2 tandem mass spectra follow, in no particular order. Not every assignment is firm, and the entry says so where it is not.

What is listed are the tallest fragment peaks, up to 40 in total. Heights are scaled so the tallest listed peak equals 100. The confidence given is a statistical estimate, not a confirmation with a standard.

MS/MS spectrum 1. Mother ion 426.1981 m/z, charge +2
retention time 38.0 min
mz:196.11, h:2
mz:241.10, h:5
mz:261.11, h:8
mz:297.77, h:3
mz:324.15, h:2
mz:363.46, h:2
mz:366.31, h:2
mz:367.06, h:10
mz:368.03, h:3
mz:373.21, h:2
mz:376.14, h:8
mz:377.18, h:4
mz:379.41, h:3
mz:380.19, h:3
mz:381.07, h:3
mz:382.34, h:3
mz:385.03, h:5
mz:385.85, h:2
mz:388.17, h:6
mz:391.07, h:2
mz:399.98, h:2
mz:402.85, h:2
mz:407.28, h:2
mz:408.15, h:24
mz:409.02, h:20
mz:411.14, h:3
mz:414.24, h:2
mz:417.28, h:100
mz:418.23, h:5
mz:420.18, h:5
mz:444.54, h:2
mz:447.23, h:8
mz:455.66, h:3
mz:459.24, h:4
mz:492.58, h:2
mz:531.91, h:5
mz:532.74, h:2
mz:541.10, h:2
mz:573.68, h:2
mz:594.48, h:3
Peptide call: QEFADGGK
Match probability: 0.98
Formula: C36H54N10O14; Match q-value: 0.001
Fragment assignments:
417.28	parent-H2O++
261.11	y3
376.14	y4
447.23	y5
388.17	b3-NH3
241.10	b2-NH3
459.24	b4-NH3

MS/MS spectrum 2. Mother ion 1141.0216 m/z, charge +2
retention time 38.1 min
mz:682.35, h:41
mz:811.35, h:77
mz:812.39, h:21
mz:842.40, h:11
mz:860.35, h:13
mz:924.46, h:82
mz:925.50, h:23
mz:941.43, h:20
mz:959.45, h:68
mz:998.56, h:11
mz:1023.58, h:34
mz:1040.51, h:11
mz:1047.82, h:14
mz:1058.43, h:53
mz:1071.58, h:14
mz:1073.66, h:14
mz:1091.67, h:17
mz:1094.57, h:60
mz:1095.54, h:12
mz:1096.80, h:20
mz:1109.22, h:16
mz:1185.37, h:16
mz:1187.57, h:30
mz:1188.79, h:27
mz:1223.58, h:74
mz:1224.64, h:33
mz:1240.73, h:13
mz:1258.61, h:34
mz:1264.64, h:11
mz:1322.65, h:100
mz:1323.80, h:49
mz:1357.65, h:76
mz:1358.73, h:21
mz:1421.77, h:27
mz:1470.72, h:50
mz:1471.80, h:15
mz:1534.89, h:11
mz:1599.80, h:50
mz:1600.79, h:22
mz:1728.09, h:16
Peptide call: DAVADC(cam)DLVVEAVLEQM(ox)EMK
Match probability: 0.50
Other contenders: DAVADC(cam)DLVVEAVLEQMEM(ox)K [0.50]
Localization is not certain.
Fragment assignments for the leading candidate:
1322.65	y11
924.46	y7
811.35	y6
1357.65	b13
1223.58	y10
959.45	b9
1094.57	y9
1058.43	b10
1599.80	b15
1470.72	b14
1323.80	y11 isotope
682.35	y5
1258.61	b12
1023.58	y8
1224.64	y10 isotope
1187.57	b11
1421.77	y12
925.50	y7 isotope
1600.79	b15 isotope
1358.73	b13 isotope
812.39	y6 isotope
941.43	b9-H2O
1471.80	b14 isotope
860.35	b8
1095.54	y9 isotope
1040.51	b10-H2O
998.56	y17++
1534.89	y13
842.40	b8-H2O

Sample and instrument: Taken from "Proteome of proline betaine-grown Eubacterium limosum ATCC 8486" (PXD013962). Species: Eubacterium limosum. The study asks which enzymes let the human gut acetogen Eubacterium limosum demethylate proline betaine to N-methyl proline. Cells grown on defined medium with proline betaine were profiled by proteomics, and the proteomes were compared with lactate-grown cells to find the proline betaine:tetrahydrofolate methyltransferase system. Recorded for this sample: strain: ATCC 8486; material: cells; medium: defined medium with 50 mM proline betaine; treatment: growth substrate proline betaine. Enzymatic digestion was performed using trypsin. The measurements were made on Orbitrap Fusion. Fragment tolerance: 0.5 m/z.